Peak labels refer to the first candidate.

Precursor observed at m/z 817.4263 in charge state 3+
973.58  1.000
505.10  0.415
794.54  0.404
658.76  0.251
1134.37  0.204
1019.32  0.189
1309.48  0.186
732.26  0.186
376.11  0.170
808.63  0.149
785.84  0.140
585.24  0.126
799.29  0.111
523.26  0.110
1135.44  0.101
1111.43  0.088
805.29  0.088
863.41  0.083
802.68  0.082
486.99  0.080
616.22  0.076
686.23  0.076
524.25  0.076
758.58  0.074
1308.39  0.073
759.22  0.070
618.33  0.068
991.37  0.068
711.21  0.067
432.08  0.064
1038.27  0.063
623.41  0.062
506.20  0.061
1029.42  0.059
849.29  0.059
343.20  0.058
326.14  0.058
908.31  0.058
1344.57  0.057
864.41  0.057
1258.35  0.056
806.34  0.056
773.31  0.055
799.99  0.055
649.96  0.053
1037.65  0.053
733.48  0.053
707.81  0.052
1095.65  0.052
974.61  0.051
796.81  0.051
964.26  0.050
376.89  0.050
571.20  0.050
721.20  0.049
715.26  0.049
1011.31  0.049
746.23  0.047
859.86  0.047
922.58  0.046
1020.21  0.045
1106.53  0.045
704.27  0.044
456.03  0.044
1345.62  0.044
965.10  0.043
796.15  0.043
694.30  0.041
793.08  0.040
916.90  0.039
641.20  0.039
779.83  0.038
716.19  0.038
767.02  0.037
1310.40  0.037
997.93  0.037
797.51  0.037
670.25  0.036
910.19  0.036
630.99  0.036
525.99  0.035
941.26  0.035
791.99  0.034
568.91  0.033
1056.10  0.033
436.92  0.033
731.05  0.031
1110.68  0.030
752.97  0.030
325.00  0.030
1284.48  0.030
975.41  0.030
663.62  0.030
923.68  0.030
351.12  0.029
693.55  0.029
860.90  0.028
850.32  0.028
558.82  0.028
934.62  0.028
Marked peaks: y1 (376.11), y3 (618.33), y4 (732.26), y5 (863.41), y7 (991.37), y10^2 (658.76), b4 (721.20), b5 (849.29), b7 (1019.32), b8 (1134.37), b10 (1344.57), b13^2 (794.54), y4-NH3 (715.26), y2 or b2 (505.10), b13-NH3^2 or b13-H2O^2 (785.84), y16^2 or b16^2 (973.58), b5 isotope (850.32), y5 isotope (864.41), b7 isotope (1020.21), b8 isotope (1135.44), b10 isotope (1345.62)
Proposed sequence: (tmt)-QFSEQGLDPIDGAMNIEK(tmt)
Reliability: 0.99
Lower-ranked matches: n/a
Calculated monoisotopic mass: 2449.2565 Da
Error: +0.2 ppm
Matched intensity: 46%
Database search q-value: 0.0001
From protein: Double-stranded RNA-binding protein Staufen homolog 2 (STAU2, Q9NUL3)
Precursor neutral mass: 2449.257 Da
Order not shown by the fragments: Q1-E4, G6-L7, P9-I10, G12-A13, I16-E17

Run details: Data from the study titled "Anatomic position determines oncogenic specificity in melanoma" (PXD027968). The sample analysed here came from Homo sapiens. Proteins were digested with trypsin. MS/MS on Orbitrap Fusion Lumos, fragmentation by CID. Fragment masses are of low resolution, good to about 0.5 m/z.